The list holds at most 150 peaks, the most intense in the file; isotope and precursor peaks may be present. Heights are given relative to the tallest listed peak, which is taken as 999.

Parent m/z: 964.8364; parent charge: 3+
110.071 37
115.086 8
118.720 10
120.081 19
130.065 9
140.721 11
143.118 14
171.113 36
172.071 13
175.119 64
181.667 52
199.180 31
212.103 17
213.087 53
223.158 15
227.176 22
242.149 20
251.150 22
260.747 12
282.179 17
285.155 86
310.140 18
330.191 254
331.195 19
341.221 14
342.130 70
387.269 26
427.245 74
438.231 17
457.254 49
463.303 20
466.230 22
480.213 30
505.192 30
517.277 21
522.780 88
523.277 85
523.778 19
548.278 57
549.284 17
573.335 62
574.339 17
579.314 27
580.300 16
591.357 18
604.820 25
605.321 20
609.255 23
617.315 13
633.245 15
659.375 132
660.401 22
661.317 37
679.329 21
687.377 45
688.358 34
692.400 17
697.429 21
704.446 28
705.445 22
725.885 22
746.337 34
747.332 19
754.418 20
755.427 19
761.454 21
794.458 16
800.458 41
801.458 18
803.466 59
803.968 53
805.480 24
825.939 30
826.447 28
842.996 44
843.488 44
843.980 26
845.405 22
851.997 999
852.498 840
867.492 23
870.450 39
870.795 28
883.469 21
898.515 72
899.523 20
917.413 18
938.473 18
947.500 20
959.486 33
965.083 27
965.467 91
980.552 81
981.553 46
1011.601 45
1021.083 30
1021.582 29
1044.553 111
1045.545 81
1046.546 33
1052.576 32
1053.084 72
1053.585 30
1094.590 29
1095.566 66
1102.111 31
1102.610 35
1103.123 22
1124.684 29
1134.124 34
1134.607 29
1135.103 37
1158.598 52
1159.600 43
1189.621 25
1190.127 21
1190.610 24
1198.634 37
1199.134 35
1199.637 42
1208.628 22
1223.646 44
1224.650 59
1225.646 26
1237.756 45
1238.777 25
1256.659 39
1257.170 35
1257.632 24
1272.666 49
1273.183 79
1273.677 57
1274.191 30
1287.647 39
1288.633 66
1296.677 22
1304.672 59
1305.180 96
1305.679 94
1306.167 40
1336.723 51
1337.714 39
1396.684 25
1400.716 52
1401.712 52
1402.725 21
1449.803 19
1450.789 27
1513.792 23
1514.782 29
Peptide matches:
1. LGNPDEYGALVLHIIENPM[+15.9949]LNGEVIR: 99%
Mods: oxidation on M19
Error: +0.8 ppm
Explained intensity: 32%
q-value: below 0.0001
Protein's organism: Mycobacterium tuberculosis
Identified fragments: 175.119 [y1] | 387.269 [y3] | 573.335 [y5] | 687.377 [y6] | 800.458 [y7] | 947.500 [y8] | 1044.553 [y9] | 522.780 [y9++] | 1158.598 [y10] | 1287.647 [y11] | 1400.716 [y12] | 1513.792 [y13] | 825.939 [y14++] | 1052.576 [y19++] | 1134.124 [y20++] | 1198.634 [y21++] | 1304.672 [y23++] | 171.113 [b2] | 285.155 [b3] | 917.413 [b9] | 980.552 [y9-CH4SO] | 1094.590 [y10-CH4SO] | 1336.723 [y12-CH4SO] | 1449.803 [y13-CH4SO] | 1102.111 [y20-CH4SO++] | 1189.621 [y21-H2O++] | 1272.666 [y23-CH4SO++] | 480.213 [b5-NH3] | 609.255 [b6-NH3] | 1224.650 [b12-H2O] | 143.118 [a2] | 242.149 [internal-GAL] | 342.130 [internal-PDE] | 463.303 [internal-LVLH] | 505.192 [internal-PDEY] | 110.071 [immonium H] | 523.277 [y9++ isotope] | 523.778 [y9++ 2nd isotope] | 574.339 [y5 isotope] | 801.458 [y7 isotope] | 826.447 [y14++ isotope] | 981.553 [y9-CH4SO isotope] | 1053.084 [y19++ isotope] | 1053.585 [y19++ 2nd isotope] | 1102.610 [y20-CH4SO++ isotope] | 1159.600 [y10 isotope] | 1190.127 [y21-H2O++ isotope] | 1199.134 [y21++ isotope] | 1199.637 [y21++ 2nd isotope] | 1225.646 [b12-H2O isotope] | 1305.180 [y23++ isotope] | 1305.679 [y23++ 2nd isotope] | 1401.712 [y12 isotope] | 1402.725 [y12 2nd isotope]
Another precursor seems to contribute: ILPPDGVLLLHTITGLTR (2+, m/z 965.08): 227.176 [b2] | 660.401 [y6] | 692.400 [b7] | 761.454 [y7] | 805.480 [b8] | 898.515 [y8] | 1124.684 [y10] | 1237.756 [y11]

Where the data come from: The sample was obtained from Mycobacterium tuberculosis H37Rv. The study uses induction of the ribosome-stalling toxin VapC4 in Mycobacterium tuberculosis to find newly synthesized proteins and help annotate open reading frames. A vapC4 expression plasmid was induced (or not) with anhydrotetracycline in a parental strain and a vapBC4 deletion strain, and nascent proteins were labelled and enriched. Peptides were generated by digestion with trypsin. The peptides were measured on Orbitrap Eclipse.